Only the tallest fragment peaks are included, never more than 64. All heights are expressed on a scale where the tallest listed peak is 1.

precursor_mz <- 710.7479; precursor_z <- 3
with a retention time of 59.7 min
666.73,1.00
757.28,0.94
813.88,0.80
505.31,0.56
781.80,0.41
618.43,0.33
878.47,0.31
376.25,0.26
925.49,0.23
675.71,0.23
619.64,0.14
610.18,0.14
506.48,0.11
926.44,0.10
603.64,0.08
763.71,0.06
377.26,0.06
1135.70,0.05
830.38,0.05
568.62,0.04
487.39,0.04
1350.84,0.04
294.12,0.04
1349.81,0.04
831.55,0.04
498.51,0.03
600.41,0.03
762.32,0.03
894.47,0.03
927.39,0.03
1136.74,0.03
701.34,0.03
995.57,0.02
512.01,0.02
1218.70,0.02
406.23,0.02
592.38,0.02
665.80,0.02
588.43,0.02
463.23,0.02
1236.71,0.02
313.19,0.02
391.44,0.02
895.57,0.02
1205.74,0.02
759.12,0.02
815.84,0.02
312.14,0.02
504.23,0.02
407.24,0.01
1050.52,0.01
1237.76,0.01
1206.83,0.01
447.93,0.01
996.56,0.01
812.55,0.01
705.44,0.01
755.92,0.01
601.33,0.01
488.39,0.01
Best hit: (+229.16)-SQFIGYPITLYLEK(+229.16)
How sure: tentative
Other contenders: (+229.16)-SQFLGYPITLYLEK(+229.16) (tentative)
Peak identities, taking the likeliest candidate: 376.25 y1, 505.31 y2, 618.43 y3, 894.47 y5, 995.57 y6, 498.51 y6^2, 1205.74 y8, 603.64 y8^2, 592.38 b3, 705.44 b4, 762.32 b5, 925.49 b6, 512.01 b7^2, 1135.70 b8, 568.62 b8^2, 1236.71 b9, 1349.81 b10, 675.71 b10^2, 757.28 b11^2, 813.88 b12^2, 878.47 b13^2, 487.39 y2-18, 600.41 y3-18, 1350.84 y9-18, 1218.70 b9-18, 610.18 b9-18^2, 666.73 b10-18^2, 377.26 y1 iso1, 488.39 y2-18 iso1, 506.48 y2 iso1, 601.33 y3-18 iso1, 895.57 y5 iso1, 926.44 b6 iso1, 996.56 y6 iso1, 1136.74 b8 iso1, 1206.83 y8 iso1, 1237.76 b9 iso1

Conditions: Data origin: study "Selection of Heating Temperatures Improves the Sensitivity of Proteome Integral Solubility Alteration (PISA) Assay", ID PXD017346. Source species: Homo sapiens. Experimental condition: material: cell line lysate. Cleaved with trypsin. Acquisition: CID on Orbitrap Fusion. Fragment masses are of low resolution, good to about 0.5 m/z.